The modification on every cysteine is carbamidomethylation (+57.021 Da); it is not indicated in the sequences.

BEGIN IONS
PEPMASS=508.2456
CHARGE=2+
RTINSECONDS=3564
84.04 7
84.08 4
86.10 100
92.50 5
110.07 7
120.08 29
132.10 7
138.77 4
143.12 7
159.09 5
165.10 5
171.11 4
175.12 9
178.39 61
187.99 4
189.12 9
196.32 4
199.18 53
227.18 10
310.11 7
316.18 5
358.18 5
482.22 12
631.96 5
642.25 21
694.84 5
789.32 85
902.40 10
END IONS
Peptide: LIFCCFR 99%
Modifications: only the fixed ones | Intensity explained: 67% | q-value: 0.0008 | Protein match: Secreted Ly-6/uPAR-related protein 1 (SLURP1, P55000) | Protein positions: 90-96 | Species: Homo sapiens | Specificity: one end was not made by the enzyme | Residues the ladder does not order: C5-F6
What each peak is:
175.12: y1 +R
482.22: y3 +CF
642.25: y4 +C
789.32: y5 +F
902.40: y6 +I
227.18: b2 +LI
199.18: a2
86.10: imm(L/I)
120.08: imm(F)

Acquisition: The sample under study is from Homo sapiens. Experimental condition: material: facial skin (microdermabrasion sample). The proteins were cleaved with trypsin. Fragmentation by HCD; spectra measured on Orbitrap Fusion Lumos.